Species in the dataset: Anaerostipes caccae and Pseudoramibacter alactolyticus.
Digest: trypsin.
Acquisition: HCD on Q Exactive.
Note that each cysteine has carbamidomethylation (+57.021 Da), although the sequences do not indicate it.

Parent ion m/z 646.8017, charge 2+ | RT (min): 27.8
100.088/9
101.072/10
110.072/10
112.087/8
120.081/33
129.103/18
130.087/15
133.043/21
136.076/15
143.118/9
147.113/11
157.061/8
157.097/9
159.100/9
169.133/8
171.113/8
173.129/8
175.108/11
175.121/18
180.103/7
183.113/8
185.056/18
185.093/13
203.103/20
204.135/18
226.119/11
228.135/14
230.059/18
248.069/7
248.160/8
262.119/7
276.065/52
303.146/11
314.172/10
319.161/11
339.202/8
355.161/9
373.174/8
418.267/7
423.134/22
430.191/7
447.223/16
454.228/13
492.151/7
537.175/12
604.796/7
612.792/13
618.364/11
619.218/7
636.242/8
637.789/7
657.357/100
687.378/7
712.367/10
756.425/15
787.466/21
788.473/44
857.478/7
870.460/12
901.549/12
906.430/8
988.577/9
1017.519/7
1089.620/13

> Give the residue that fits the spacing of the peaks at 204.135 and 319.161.
Difference 115.026, in line with aspartate (D) (residue mass 115.027).

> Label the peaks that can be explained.
y6: 657.357
b2: 276.065
imm(F): 120.081
b3: 423.134
a1: 133.043
y1-H2O: 129.103
y2: 204.135
y4: 447.223
y1-NH3: 130.087
y7: 756.425
internal-PLQD: 454.228
b4: 537.175
y8: 870.460
y1: 147.113
y3: 319.161
imm(Q): 101.072
b5: 636.242
internal-PLQ: 339.202
internal-FN: 262.119
parent-H2O 2+: 637.789
y4-NH3: 430.191
b5-NH3: 619.218
a2: 248.069

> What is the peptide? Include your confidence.
CDFNVPLQDGK
P(correct): 0.99

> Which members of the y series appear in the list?
y1, y2, y3, y4, y6, y7 and y8.

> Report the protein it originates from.
Phosphoglycerate kinase (pgk, B0MGD2, Anaerostipes caccae), residues 21 to 31.

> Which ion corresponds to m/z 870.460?
m/z 870.460 is y8: the last 8 residues (NVPLQDGK), charge 1+.